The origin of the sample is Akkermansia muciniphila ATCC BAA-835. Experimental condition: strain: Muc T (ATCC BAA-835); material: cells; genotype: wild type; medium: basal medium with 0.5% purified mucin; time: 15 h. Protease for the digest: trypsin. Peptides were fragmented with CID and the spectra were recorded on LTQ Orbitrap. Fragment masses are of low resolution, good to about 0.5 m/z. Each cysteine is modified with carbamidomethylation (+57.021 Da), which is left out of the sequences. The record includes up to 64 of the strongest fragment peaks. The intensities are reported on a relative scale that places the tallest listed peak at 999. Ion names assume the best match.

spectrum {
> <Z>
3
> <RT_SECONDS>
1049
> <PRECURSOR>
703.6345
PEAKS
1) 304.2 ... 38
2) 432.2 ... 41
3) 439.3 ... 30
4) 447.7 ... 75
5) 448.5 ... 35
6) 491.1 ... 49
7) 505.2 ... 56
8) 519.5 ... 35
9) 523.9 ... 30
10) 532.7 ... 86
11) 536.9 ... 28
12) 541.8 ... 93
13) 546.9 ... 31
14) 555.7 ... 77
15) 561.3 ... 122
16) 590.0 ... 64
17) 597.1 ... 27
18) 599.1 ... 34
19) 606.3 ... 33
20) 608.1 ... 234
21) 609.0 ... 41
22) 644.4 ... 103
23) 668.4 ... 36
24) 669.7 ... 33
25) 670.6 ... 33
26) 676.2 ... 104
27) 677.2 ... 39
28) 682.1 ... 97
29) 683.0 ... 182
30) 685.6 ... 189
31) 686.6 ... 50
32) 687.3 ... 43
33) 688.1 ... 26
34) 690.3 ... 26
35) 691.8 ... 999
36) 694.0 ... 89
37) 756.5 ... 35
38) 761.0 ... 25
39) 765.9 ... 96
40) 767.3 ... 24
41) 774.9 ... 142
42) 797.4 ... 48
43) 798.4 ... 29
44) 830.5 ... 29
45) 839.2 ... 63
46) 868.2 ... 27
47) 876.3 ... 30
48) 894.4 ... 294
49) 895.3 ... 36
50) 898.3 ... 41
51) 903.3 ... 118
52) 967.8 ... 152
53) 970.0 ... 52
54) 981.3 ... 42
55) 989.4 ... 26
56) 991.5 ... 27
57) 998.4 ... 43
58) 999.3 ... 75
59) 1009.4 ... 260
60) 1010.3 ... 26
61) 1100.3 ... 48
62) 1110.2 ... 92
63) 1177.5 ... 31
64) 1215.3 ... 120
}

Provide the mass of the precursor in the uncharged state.
2107.882 Da, i.e. (m/z − 1.00728) × 3.

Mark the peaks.
ion	m/z
y2	304.2
y3	432.2
b11-H2O 2+	541.8
y4	561.3
y9 2+	606.3
b12 2+	608.1
y5-H2O	690.3
y11-NH3 2+ or y11-H2O 2+	691.8
b14-H2O 2+	765.9
b14 2+	774.9
b8	797.4
b8 13C	798.4
y6-H2O	876.3
y6	894.4
y6 13C	895.3
b9	898.3
b16 2+	903.3
b17 2+	967.8
y16 2+	970.0
y17 2+	998.4
b10	999.3
y7	1009.4
y7 13C	1010.3
b11	1100.3
y8	1110.2
b12	1215.3

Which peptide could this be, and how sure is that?
IGETHDGSTTTDWM[Oxidation]EQER (0.98)

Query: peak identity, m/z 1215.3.
The signal at m/z 1215.3 is annotated b12: the first 12 residues (IGETHDGSTTTD), charge 1+.

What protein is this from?
Elongation factor G (fusA, B2UMU2), residues 47 to 64.